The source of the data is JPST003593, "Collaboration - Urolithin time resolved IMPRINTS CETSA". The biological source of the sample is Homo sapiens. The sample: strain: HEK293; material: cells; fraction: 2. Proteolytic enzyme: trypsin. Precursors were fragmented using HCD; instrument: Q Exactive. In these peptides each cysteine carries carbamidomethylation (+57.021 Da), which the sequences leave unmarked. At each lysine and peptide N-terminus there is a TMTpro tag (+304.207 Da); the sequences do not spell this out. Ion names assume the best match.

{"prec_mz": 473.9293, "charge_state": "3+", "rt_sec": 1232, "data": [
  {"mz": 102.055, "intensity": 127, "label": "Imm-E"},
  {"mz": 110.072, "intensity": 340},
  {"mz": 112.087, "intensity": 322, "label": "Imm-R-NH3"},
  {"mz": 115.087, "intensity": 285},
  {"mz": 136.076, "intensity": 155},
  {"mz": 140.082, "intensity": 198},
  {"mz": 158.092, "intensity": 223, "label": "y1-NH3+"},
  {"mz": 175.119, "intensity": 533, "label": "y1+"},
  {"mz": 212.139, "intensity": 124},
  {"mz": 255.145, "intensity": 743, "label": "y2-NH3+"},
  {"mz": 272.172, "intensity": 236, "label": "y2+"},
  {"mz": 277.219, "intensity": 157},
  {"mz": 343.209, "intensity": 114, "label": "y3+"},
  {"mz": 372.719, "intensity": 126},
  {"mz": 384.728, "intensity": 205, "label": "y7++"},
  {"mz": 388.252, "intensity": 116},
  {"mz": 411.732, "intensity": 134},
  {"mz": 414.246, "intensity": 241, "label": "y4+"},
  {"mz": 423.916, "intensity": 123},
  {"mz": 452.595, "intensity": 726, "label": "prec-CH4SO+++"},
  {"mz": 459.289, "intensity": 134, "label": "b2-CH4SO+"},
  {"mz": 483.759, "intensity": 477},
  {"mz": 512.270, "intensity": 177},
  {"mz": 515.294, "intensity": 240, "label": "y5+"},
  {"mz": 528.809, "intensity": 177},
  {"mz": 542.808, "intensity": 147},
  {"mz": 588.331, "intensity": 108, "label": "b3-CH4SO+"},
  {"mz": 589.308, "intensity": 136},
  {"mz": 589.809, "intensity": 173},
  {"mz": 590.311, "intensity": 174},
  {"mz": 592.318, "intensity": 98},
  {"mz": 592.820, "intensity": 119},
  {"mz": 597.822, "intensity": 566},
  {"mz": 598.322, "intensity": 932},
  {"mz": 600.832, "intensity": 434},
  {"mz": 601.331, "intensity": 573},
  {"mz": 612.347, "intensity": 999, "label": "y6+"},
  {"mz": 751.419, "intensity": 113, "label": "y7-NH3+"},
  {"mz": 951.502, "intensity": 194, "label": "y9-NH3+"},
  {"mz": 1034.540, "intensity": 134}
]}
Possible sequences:
#1 M[+15.9949]AERPTAAPR [99%]
Mass error: +2.5 ppm
Share of listed intensity explained: 46%
Backbone bonds with an ion: 7 of 9
Protein: Anillin (ANLN, Q9NQW6)
Taxon: Homo sapiens
Measured neutral mass: 1418.766 Da
Order not shown by the fragments: M1-E3